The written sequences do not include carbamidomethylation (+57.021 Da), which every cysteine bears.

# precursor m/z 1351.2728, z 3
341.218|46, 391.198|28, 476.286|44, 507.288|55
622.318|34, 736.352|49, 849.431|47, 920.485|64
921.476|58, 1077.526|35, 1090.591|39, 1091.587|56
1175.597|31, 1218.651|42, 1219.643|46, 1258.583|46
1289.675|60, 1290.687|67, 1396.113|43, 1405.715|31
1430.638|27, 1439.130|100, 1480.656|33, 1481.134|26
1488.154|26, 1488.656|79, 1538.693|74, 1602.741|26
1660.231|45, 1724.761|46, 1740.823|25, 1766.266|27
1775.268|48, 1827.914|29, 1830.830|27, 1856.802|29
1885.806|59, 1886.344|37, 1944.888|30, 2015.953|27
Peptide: GILGYTEDQVVSCDFNSDSHSSTFDAGAGIALN(deam)DNFVK
Estimated probability: 70%
Other contenders: GILGYTEDQVVSCDFN(deam)SDSHSSTFDAGAGIALNDNFVK (5%)
Fragment assignments (first sequence): {"507.288": "y(4)+", "622.318": "y(5)+", "921.476": "y(8)+", "1091.587": "y(10)+", "1219.643": "y(12)+", "1290.687": "y(13)+", "1405.715": "y(14)+", "1740.823": "y(17)+", "1439.130": "y(27)++", "1488.656": "y(28)++", "341.218": "b(4)+", "1175.597": "b(11)+", "1885.806": "b(17)+", "1481.134": "b(28)++", "1766.266": "y(33)-NH3++"}

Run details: Sample from Cricetulus griseus. The sample: strain: CHO-K1 (monoclonal antibody producing); material: cells; medium: SFM-II; treatment: 37 °C (no shift). Digestion: trypsin. Spectra were recorded on Orbitrap Eclipse using HCD fragmentation.